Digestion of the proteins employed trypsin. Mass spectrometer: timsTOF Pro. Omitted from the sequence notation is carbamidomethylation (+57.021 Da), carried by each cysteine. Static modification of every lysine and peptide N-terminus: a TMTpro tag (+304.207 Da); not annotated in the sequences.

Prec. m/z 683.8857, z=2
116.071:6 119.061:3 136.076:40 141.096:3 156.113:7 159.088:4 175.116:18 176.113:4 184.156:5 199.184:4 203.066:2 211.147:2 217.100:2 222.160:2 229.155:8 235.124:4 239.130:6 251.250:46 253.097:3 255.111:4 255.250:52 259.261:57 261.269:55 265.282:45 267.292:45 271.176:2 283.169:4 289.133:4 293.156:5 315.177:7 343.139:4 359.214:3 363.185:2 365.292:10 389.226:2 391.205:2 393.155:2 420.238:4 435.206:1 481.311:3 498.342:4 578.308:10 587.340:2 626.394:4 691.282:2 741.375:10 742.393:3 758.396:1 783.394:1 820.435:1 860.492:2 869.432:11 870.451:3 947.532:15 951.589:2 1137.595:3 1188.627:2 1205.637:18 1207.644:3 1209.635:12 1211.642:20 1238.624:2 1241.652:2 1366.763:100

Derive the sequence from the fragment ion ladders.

Precursor (2+) at m/z 683.8857: neutral mass 1365.757 Da.

Starting from water plus a proton (19.018), the y series reads from the C-terminus:
y1 175.116: +156.098 = R
y 498.342: +323.226 = a stretch that the mass alone does not identify
y 626.394: +128.052 = Q
y 860.492: +234.098 = possibly A + Y, or F + S, or H + P
y 947.532: +87.040 = S
The whole peptide (MH+) lies 419.23 above the last y ion, matching D with the terminal +304.21

From a start of one proton (1.007), the b ions read from the N-terminal end:
b1 420.238: +419.231 = D with the terminal +304.21
b3 578.308: +158.070 = possibly A + S, or G + T
b4 741.375: +163.067 = Y
b5 869.432: +128.057 = Q

Given the precursor mass, the b ion at 578.308 and the y ion at 860.492 break bonds that are 71.03 apart: A

So far the sequence reads DSAYQ<323.226>R, with masses in place of the unread parts.

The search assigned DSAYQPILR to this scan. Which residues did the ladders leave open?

323.226: PIL, 323.221 by calculation
Calculated mass 1365.758 Da; observed 1365.757 Da.

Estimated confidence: 99%
Matched peaks: 175.12 = y1, 498.34 = y4, 626.39 = y5, 860.49 = y7, 947.53 = y8, 420.24 = b1, 578.31 = b3, 741.38 = b4, 869.43 = b5, 271.18 = y2-NH3, 481.31 = y4-NH3, 1366.76 = parent, 136.08 = Imm-Y